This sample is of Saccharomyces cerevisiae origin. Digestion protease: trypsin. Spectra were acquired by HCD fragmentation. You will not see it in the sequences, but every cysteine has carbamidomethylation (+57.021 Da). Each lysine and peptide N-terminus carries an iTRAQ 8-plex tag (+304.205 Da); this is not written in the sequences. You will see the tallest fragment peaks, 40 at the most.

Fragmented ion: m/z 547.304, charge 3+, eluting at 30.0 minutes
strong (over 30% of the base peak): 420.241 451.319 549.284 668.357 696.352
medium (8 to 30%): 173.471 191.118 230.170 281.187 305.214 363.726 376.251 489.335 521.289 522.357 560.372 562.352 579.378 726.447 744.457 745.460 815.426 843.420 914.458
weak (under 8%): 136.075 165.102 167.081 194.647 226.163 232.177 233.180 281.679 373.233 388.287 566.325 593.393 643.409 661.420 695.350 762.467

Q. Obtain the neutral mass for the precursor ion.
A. 1638.890 Da, found by subtracting 1.00728 from the m/z and multiplying the difference by 3.

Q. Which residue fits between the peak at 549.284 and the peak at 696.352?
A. Subtraction gives 147.068, which matches the residue mass of phenylalanine (F) (147.068).

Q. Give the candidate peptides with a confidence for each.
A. DEFFAFQK [99%]

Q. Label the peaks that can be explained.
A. 226.163: y1++, 281.679: y2-NH3++, 305.214: cleaved tag, 363.726: y3++, 420.241: b1, 451.319: y1, 521.289: a2, 549.284: b2, 562.352: y2-NH3, 579.378: y2, 668.357: a3, 696.352: b3, 726.447: y3, 815.426: a4, 843.420: b4, 914.458: b5